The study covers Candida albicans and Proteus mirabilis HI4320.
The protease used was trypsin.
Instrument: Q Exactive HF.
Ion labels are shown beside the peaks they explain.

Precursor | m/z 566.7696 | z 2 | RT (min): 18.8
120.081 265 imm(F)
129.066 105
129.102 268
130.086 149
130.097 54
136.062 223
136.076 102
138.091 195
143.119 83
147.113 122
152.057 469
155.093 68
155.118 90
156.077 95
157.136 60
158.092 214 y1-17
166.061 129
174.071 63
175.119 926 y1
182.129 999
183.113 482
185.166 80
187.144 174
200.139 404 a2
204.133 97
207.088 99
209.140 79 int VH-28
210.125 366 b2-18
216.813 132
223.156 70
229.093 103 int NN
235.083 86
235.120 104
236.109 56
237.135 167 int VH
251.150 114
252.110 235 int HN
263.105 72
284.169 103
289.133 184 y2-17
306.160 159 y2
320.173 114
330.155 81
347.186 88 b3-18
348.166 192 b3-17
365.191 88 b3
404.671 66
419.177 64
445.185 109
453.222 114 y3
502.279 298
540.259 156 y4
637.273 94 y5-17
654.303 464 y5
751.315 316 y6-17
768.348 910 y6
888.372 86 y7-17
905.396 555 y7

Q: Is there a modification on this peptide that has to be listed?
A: No, none to report.

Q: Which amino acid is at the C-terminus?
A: It is arginine (R).

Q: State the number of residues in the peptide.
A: It has 9 residues.

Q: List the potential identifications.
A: QVHNNSFMR (prob. 99%)

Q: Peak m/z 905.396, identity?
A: m/z 905.396 is identified as y7, representing the last 7 residues (HNNSFMR), charge 1+.

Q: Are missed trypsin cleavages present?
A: No site was missed.